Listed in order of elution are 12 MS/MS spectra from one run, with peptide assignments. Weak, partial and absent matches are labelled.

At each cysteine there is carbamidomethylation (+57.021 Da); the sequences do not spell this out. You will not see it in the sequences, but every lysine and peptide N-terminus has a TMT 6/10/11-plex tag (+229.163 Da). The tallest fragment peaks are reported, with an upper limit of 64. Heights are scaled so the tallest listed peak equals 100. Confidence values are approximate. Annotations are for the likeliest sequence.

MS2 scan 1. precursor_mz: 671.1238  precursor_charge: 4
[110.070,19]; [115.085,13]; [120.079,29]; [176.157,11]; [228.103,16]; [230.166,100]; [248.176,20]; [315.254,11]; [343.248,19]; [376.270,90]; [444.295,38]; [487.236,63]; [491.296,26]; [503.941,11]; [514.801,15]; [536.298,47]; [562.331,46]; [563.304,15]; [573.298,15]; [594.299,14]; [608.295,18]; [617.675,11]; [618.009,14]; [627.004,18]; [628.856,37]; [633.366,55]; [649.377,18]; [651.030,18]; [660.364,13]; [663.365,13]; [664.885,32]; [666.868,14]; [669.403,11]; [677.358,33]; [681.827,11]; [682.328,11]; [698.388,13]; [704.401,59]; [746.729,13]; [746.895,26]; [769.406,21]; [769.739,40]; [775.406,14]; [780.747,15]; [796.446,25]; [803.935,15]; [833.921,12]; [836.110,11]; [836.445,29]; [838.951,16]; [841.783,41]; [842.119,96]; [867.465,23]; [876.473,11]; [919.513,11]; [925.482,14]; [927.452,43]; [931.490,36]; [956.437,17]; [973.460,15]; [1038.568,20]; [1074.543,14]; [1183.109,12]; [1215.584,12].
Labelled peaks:
376.27 → y1 +K
491.30 → y2 +N(+0.98)
562.33 → y3 +A
633.37 → y4 +A
704.40 → y5 +A
664.89 → y11++
836.45 → y14++ +DLD
746.73 → y19+++
343.25 → b1 +L
444.30 → b2 +T
669.40 → b4 +PQ
563.30 → b8++
677.36 → b10++ +LD
503.94 → b11+++ +R
627.00 → b15+++
769.41 → b20+++
746.90 → b11-NH3++
838.95 → b13-NH3++
867.47 → b14-NH3++
931.49 → b15-NH3++
315.25 → a1
666.87 → parent-NH3++++
230.17 → intact tag
769.74 → b20+++ iso1
Call: LTPQGQRDLDRIAGQVAAAN(+0.98)K
Posterior probability: 99%
Formula: C109[13C]8H199N33[15N]2O36; Calculated monoisotopic mass: 2680.5026 Da; Intensity explained: 48%; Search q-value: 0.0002

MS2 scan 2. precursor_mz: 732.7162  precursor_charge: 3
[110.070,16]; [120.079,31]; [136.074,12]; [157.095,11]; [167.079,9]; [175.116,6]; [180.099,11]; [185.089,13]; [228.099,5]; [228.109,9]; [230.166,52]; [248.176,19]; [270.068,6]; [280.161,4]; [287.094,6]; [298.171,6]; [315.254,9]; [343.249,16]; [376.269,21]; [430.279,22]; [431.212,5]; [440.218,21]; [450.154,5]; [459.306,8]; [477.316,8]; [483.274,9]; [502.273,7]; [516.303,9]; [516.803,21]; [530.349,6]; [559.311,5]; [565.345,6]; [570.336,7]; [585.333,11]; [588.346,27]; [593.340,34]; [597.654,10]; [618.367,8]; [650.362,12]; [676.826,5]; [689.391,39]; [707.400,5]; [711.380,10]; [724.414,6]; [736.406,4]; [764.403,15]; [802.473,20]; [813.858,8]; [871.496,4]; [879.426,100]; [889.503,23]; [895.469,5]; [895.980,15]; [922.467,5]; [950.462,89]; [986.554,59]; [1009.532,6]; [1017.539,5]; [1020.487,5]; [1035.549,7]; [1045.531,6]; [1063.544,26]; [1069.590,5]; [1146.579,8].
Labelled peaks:
376.27 → y1 +K
459.31 → y2 +T(-18.01)
588.35 → y3 +E
689.39 → y4 +T
802.47 → y5 +L
889.50 → y6 +S
986.55 → y7 +P
343.25 → b1 +I
430.28 → b2 +S
593.34 → b3 +Y
650.36 → b4 +G
764.40 → b5 +N
879.43 → b6 +D
950.46 → b7 +A
1063.54 → b8 +L
570.34 → y3-H2O
871.50 → y6-H2O
1069.59 → y8-CH4SO
1045.53 → b8-H2O
1146.58 → b9-CH4SO
315.25 → a1
565.35 → a3
736.41 → a5
922.47 → a7
1035.55 → a8
711.38 → parent-CH4SO+++
157.10 → int. PS-CO
167.08 → int. PS-H2O
185.09 → int. PS
280.16 → int. PSL-H2O
287.09 → int. GND
298.17 → int. PSL
450.15 → int. YGND
136.07 → imm. Y
230.17 → intact tag
Call: ISYGNDALM(+15.99)PSLTET(-18.01)K
Posterior probability: 45%
Competing matches: ISYGNDALM(+15.99)PSLTE(-18.01)TK - 45%
The fragments leave the site open.

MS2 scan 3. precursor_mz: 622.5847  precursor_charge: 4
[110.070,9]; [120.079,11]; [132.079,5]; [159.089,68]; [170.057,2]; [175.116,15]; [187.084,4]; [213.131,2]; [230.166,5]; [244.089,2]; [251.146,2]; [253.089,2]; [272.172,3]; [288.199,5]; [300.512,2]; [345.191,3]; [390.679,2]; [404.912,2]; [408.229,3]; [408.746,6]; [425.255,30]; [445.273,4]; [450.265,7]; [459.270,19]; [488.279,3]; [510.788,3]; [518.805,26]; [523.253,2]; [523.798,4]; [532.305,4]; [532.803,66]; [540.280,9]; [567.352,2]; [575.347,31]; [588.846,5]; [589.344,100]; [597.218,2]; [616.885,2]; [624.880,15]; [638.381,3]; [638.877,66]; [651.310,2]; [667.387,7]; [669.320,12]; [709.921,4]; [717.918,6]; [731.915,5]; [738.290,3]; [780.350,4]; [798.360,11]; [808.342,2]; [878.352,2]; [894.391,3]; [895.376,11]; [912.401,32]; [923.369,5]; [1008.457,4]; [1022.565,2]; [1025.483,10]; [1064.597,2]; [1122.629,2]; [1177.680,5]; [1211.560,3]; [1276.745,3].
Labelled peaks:
175.12 → y1 +R
288.20 → y2 +L
425.26 → y3 +H
213.13 → y3++
540.28 → y4 +D
669.32 → y5 +E
798.36 → y6 +E
912.40 → y7 +N
1025.48 → y8 +I
1211.56 → y9 +W
345.19 → b1 +D
408.75 → b3++ +NK
459.27 → b4++ +T
1064.60 → b5 +F
532.80 → b5++
1177.68 → b6 +L
589.34 → b6++
1276.75 → b7 +V
638.88 → b7++
731.92 → b8++ +W
408.23 → y3-NH3
523.25 → y4-NH3
651.31 → y5-H2O
780.35 → y6-H2O
390.68 → y6-H2O++
894.39 → y7-H2O
895.38 → y7-NH3
1008.46 → y8-NH3
450.27 → b4-H2O++
523.80 → b5-H2O++
244.09 → int. NE
251.15 → int. HL
253.09 → int. DH
110.07 → imm. H
120.08 → imm. F
159.09 → imm. W
230.17 → intact tag
Call: DNKTFLVWINEEDHLR
Posterior probability: 99%
Formula: C107[13C]8H177N27[15N]2O32; Calculated monoisotopic mass: 2486.3324 Da; Intensity explained: 78%; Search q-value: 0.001; Cleavage: one end was not made by the enzyme

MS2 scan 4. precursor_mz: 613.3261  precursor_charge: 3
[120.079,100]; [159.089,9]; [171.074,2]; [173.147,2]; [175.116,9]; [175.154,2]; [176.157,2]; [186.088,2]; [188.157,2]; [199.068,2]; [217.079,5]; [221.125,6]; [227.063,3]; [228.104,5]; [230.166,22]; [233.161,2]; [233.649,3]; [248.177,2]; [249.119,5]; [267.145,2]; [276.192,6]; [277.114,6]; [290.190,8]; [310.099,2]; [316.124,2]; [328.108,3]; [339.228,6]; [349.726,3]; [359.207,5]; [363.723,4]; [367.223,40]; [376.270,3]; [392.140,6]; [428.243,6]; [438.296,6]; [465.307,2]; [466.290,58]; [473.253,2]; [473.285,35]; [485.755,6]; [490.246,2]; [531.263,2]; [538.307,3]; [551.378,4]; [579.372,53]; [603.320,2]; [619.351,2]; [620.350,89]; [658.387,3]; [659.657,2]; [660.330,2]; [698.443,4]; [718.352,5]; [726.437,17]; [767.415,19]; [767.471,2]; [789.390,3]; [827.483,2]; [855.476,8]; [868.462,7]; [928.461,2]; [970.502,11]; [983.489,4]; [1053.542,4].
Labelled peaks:
376.27 → y1 +K
473.29 → y2 +D(-18.01)
620.35 → y3 +F
767.42 → y4 +F
868.46 → y5 +T
983.49 → y6 +D
367.22 → b1 +H
466.29 → b2 +V
233.65 → b2++
579.37 → b3 +L
290.19 → b3++
726.44 → b4 +F
363.72 → b4++
855.48 → b5 +E
428.24 → b5++
970.50 → b6 +D
485.76 → b6++
603.32 → y3-NH3
1053.54 → b7-H2O
339.23 → a1
438.30 → a2
551.38 → a3
698.44 → a4
827.48 → a5
199.07 → int. DT-H2O
217.08 → int. DT
221.13 → int. TF-CO
249.12 → int. TF
277.11 → int. FE
392.14 → int. FED
120.08 → imm. F
230.17 → intact tag
Call: HVLFEDTFFD(-18.01)K
Posterior probability: 90%
Formula: C83[13C]8H130N16[15N]2O22; Calculated monoisotopic mass: 1836.9816 Da; Intensity explained: 85%; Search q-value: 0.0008

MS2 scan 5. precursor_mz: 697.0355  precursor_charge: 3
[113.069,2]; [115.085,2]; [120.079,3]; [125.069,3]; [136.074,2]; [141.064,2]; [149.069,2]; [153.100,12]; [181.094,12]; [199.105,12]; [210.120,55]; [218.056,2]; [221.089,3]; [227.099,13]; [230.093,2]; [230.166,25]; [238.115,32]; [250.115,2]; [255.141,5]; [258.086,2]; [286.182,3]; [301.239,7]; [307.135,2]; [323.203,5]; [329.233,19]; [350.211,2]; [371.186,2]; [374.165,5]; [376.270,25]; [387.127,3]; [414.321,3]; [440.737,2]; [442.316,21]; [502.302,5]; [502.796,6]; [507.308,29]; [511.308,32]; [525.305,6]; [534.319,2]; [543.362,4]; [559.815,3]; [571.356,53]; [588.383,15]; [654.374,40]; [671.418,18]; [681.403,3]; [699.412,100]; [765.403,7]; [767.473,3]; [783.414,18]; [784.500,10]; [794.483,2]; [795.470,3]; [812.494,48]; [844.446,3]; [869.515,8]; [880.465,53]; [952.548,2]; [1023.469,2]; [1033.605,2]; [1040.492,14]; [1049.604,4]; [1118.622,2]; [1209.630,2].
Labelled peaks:
376.27 → y1 +K
507.31 → y2 +M
654.37 → y3 +F
783.41 → y4 +E
880.47 → y5 +P
440.74 → y5++
1040.49 → y6 +C
329.23 → b1 +V
442.32 → b2 +I
571.36 → b3 +E
699.41 → b4 +Q
812.49 → b5 +L
869.52 → b6 +G
952.55 → b7 +T(-18.01)
1049.60 → b8 +P
1209.63 → b9 +C
765.40 → y4-H2O
1023.47 → y6-NH3
681.40 → b4-H2O
794.48 → b5-H2O
795.47 → b5-NH3
301.24 → a1
414.32 → a2
543.36 → a3
671.42 → a4
784.50 → a5
113.07 → int. GT(-18.01)-CO
141.06 → int. GT(-18.01)
153.10 → int. T(-18.01)P-CO
181.09 → int. T(-18.01)P
199.11 → int. PE-CO
227.10 → int. PE
230.09 → int. PC-CO
238.12 → int. GT(-18.01)P
258.09 → int. PC
371.19 → int. IEQ
374.17 → int. PEF
387.13 → int. CPE
120.08 → imm. F
230.17 → intact tag
Call: VIEQLGT(-18.01)PCPEFMK
Posterior probability: 90%
Formula: C89[13C]8H155N19[15N]2O25S2; Calculated monoisotopic mass: 2088.1153 Da; Intensity explained: 79%; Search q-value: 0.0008

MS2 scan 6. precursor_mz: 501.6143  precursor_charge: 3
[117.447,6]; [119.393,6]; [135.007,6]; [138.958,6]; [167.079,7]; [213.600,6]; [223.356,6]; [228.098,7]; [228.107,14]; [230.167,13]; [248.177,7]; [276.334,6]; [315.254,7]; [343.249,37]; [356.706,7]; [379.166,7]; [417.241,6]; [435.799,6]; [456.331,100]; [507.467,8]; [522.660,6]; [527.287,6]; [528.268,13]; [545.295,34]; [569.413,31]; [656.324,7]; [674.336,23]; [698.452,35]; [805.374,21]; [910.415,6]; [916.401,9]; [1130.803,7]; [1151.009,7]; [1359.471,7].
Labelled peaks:
417.24 → y3 +RLE
545.30 → y4 +Q
674.34 → y5 +E
805.37 → y6 +M
343.25 → b1 +L
456.33 → b2 +L
569.41 → b3 +I
698.45 → b4 +E
527.29 → y4-H2O
528.27 → y4-NH3
656.32 → y5-H2O
916.40 → y7-H2O
315.25 → a1
230.17 → intact tag
Call: LLIEMEQRLE
Posterior probability: 99%
Formula: C63[13C]4H116N15[15N]O20S; Calculated monoisotopic mass: 1501.8377 Da; Intensity explained: 71%; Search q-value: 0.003; Cleavage: one end was not made by the enzyme

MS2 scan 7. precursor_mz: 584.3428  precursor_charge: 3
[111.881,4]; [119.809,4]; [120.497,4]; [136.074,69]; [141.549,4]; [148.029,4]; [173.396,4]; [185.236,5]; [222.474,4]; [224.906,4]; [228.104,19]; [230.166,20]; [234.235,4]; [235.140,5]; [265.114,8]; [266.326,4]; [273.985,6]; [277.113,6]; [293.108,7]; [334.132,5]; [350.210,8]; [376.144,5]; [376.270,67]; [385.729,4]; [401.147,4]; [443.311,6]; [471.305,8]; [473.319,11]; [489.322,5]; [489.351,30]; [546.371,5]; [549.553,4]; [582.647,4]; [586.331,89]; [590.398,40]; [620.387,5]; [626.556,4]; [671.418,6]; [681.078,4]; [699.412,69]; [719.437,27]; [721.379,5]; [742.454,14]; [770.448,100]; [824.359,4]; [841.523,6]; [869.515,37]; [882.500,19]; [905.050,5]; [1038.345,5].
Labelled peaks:
376.27 → y1 +K
489.35 → y2 +L
590.40 → y3 +T
719.44 → y4 +E
882.50 → y5 +Y
471.31 → b3 +AGI
586.33 → b4 +D
699.41 → b5 +L
770.45 → b6 +A
869.52 → b7 +V
443.31 → a3
671.42 → a5
742.45 → a6
841.52 → a7
265.11 → int. YE-CO
293.11 → int. YE
136.07 → imm. Y
230.17 → intact tag
Call: AGIDLAVYETLK
Posterior probability: 99%
Formula: C75[13C]8H137N15[15N]2O23; Calculated monoisotopic mass: 1750.0282 Da; Intensity explained: 79%; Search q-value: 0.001; Cleavage: one end was not made by the enzyme

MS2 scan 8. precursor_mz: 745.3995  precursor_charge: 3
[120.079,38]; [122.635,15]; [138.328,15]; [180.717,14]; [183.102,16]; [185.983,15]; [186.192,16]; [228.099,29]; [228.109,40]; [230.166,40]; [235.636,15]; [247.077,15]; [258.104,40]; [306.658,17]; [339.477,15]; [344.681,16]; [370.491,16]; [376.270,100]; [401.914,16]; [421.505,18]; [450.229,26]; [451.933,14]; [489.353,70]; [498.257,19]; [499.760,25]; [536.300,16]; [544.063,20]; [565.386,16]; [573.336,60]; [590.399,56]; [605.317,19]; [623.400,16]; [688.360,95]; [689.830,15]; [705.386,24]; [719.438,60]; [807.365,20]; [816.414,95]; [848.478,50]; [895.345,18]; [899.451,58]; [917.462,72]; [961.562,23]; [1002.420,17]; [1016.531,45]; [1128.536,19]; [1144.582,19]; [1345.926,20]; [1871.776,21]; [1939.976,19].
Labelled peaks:
376.27 → y1 +K
489.35 → y2 +L
590.40 → y3 +T
719.44 → y4 +E
848.48 → y5 +E
961.56 → y6 +L
573.34 → b3 +TEL
688.36 → b4 +N(+0.98)
816.41 → b5 +Q
917.46 → b6 +T
1016.53 → b7 +V
1144.58 → b8 +Q
899.45 → b6-H2O
258.10 → int. QE
230.17 → intact tag
Call: TELN(+0.98)QTVQELEETLK
Posterior probability: 99%
Formula: C91[13C]8H166N20[15N]2O35; Calculated monoisotopic mass: 2233.2095 Da; Intensity explained: 57%; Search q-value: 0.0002

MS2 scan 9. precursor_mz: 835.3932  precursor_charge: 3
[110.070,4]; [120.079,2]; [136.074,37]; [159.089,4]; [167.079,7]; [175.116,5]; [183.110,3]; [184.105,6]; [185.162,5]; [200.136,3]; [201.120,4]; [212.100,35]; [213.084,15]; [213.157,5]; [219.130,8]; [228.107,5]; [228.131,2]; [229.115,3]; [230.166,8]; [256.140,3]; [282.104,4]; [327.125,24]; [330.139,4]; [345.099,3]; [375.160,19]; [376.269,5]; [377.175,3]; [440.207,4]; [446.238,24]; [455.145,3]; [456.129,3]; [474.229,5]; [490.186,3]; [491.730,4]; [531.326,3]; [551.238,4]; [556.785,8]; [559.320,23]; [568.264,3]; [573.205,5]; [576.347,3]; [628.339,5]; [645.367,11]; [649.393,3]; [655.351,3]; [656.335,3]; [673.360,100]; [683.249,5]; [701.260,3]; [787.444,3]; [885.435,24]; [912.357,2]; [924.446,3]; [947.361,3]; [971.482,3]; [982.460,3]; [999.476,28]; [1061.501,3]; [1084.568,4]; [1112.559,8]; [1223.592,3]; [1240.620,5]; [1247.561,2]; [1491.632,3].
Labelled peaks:
219.13 → y2 +LS
446.24 → b2 +TD
559.32 → b3 +L
673.36 → b4 +N
885.44 → b6 +PD
999.48 → b7 +N
1112.56 → b8 +L
1240.62 → b9 +Q
201.12 → y2-H2O
655.35 → b4-H2O
656.34 → b4-NH3
982.46 → b7-NH3
1223.59 → b9-NH3
531.33 → a3
645.37 → a4
971.48 → a7
1084.57 → a8
184.11 → int. NP-CO
185.16 → int. VL-CO
200.14 → int. LN-CO
212.10 → int. NP
213.08 → int. PD
213.16 → int. VL
228.13 → int. LN
229.12 → int. DL
327.13 → int. NPD
345.10 → int. GGDD
375.16 → int. PNY
377.18 → int. NYV
440.21 → int. DLNP
474.23 → int. PNYV
490.19 → int. DPNY
568.26 → int. PDNLQ
136.07 → imm. Y
230.17 → intact tag
Call: TDLNPDNLQGGDDLDPNYVLS
Posterior probability: 90%
Formula: C104[13C]4H167N26[15N]O41; Calculated monoisotopic mass: 2503.1917 Da; Intensity explained: 80%; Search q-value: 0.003; Cleavage: one end was not made by the enzyme

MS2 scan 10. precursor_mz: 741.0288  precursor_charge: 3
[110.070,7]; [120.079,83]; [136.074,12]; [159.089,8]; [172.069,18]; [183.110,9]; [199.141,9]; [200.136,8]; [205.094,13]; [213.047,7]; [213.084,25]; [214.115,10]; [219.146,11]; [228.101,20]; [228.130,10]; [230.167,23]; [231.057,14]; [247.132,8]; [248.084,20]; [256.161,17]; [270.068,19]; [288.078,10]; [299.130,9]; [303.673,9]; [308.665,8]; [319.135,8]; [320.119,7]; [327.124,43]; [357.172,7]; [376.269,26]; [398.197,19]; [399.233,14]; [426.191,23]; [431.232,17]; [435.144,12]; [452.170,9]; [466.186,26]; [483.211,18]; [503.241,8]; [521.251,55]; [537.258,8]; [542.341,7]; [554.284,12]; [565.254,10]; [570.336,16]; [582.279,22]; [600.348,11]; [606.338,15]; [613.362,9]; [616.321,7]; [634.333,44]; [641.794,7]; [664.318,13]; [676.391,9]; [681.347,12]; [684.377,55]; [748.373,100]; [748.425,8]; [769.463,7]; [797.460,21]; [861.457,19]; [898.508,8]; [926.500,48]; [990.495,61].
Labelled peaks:
248.08 → y2 +ND
452.17 → y4 +FG
521.25 → b3 +GM(+15.99)S
634.33 → b4 +L
748.37 → b5 +N
861.46 → b6 +L
990.50 → b7 +E
231.06 → y2-NH3
288.08 → y3-NH3
435.14 → y4-NH3
503.24 → b3-H2O
570.34 → b4-CH4SO
616.32 → b4-H2O
684.38 → b5-CH4SO
797.46 → b6-CH4SO
926.50 → b7-CH4SO
606.34 → a4
256.16 → int. VGV
319.14 → int. FGN
327.12 → int. PDN
357.17 → int. NLE
426.19 → int. PDNV
483.21 → int. PDNVG
582.28 → int. PDNVGV
120.08 → imm. F
230.17 → intact tag
Call: GM(+15.99)SLNLEPDNVGVVVFGND
Posterior probability: 90%
Formula: C93[13C]4H154N23[15N]O33S; Calculated monoisotopic mass: 2220.0935 Da; Intensity explained: 63%; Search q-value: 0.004; Cleavage: one end was not made by the enzyme

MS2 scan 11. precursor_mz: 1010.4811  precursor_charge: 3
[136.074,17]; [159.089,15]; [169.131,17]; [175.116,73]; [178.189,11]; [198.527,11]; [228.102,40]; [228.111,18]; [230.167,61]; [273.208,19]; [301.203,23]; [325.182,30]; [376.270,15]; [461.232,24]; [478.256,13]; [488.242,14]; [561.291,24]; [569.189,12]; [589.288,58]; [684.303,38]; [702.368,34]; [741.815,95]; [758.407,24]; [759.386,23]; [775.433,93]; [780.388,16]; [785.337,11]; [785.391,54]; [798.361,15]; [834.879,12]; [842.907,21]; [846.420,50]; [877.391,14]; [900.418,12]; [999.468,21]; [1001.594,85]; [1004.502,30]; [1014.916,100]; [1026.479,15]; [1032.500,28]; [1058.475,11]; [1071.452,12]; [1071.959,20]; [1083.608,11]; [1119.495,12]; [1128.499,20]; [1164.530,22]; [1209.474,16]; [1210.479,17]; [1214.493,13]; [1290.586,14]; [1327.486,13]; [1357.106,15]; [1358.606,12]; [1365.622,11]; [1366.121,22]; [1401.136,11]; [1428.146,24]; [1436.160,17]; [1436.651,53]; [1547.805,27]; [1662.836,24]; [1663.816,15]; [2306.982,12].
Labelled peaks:
175.12 → y1 +R
775.43 → y6
1001.59 → y8 +LI
1547.81 → y13
1662.84 → y14 +D
900.42 → y15++ +D(+21.98)
999.47 → y17++ +PT
1164.53 → y20++ +GSW
301.20 → b1 +A
461.23 → b2 +C
589.29 → b3 +Q
702.37 → b4 +L
759.39 → b5 +G
846.42 → b6 +S
1032.50 → b7 +W
758.41 → y6-NH3
273.21 → a1
561.29 → a3
1004.50 → a7
325.18 → int. PVQ
488.24 → int. PVQY
136.07 → imm. Y
159.09 → imm. W
230.17 → intact tag
Call: ACQLGSWPTDDLTGCDLIPVQYLR with a sodium ion in place of a proton (+21.982 Da); the site is not settled
Posterior probability: 40%

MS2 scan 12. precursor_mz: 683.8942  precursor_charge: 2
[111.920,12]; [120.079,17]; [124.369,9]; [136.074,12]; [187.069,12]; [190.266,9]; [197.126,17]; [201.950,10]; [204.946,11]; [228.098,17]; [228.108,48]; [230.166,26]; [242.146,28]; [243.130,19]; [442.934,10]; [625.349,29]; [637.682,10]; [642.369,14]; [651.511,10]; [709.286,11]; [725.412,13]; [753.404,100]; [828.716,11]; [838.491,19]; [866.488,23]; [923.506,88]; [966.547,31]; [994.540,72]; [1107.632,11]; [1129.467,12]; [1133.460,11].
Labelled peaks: no ion series assigned
Call: no reliable match

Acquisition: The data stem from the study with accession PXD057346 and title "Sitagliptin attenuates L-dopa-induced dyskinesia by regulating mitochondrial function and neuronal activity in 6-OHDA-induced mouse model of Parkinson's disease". Derived from Mus musculus. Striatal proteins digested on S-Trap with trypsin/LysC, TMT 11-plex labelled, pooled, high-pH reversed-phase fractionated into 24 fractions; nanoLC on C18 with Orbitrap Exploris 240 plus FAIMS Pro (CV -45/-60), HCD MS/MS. Recorded for this sample: run type: fraction series; material: striatum; mixed conditions: vehicle + L-dopa and sitagliptin + L-dopa; fraction: fraction 05. The sample was digested using trypsin. Fragment spectra were generated by HCD and measured on Orbitrap Exploris 240.